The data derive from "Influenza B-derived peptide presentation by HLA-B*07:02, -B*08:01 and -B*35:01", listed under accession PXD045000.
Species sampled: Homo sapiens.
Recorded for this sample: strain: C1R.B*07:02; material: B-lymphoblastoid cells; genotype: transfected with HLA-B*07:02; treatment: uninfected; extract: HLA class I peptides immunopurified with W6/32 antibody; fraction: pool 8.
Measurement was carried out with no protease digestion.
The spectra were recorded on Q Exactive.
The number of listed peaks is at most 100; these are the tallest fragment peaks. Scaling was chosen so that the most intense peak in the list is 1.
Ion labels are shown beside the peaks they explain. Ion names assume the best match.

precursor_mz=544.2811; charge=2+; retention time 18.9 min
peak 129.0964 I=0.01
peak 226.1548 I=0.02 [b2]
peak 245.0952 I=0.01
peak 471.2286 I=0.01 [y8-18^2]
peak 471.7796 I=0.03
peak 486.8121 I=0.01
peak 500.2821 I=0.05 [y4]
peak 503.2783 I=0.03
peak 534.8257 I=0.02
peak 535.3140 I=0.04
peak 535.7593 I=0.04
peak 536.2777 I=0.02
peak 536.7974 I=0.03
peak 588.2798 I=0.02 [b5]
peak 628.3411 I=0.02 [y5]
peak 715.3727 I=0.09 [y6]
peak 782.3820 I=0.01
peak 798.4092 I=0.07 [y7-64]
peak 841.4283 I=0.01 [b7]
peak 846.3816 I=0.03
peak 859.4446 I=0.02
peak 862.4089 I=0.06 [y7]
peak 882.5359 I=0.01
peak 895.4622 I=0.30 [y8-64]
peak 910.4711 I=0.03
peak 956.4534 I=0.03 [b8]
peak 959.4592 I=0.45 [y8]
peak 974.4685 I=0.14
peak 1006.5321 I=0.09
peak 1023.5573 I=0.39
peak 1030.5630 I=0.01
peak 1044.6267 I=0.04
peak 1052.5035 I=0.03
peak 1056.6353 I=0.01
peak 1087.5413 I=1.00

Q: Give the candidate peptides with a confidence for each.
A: KPM(ox)SQPRDL, confident, 99%

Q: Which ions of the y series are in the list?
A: y4, y5, y6, y7 and y8.

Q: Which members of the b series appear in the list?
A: b2, b5, b7 and b8.

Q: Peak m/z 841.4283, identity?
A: The peak at m/z 841.4283 belongs to b7, i.e. the first 7 residues (KPMSQPR), charge 1+.